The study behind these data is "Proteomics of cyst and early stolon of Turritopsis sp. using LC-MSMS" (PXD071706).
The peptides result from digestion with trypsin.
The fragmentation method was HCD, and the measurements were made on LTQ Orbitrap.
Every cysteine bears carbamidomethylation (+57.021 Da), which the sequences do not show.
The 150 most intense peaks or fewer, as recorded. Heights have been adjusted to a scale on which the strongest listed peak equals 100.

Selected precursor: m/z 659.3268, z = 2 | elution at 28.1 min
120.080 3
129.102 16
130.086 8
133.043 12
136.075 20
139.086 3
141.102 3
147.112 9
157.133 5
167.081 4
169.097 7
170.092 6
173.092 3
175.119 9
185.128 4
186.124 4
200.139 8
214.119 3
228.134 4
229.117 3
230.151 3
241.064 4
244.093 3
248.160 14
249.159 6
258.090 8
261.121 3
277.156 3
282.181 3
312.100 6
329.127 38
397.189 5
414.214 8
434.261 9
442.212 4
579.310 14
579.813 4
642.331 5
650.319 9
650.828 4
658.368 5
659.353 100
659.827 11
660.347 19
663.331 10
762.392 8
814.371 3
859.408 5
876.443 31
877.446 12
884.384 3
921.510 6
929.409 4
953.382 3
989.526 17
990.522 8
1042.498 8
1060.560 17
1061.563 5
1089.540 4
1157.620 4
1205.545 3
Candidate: CPAINVNDSVTK
Probability: 0.99
Modifications: only the fixed ones; Elemental formula: C54H92N16O20S; Precursor mass error: -0.3 ppm; Explained intensity: 55%; Observed mass: 1316.639 Da
Peak labels: 147.11 y1 +K, 248.16 y2 +T, 434.26 y4 +SV, 663.33 y6 +ND, 762.39 y7 +V, 876.44 y8 +N, 989.53 y9 +I, 1060.56 y10 +A, 1157.62 y11 +P, 579.31 y11(2+), 258.09 b2 +CP, 329.13 b3 +A, 442.21 b4 +I, 884.38 b8, 129.10 y1-H2O, 130.09 y1-NH3, 230.15 y2-H2O, 859.41 y8-NH3, 133.04 a1, 414.21 a4, 650.32 p-H2O(2+), 141.10 PA-CO internal, 157.13 AI-CO internal, 169.10 PA internal, 185.13 AI internal, 186.12 NV-CO internal, 200.14 IN-CO internal, 214.12 NV internal, 228.13 IN internal, 282.18 PAI internal, 579.81 y11(2+) isotope, 877.45 y8 isotope, 990.52 y9 isotope, 1061.56 y10 isotope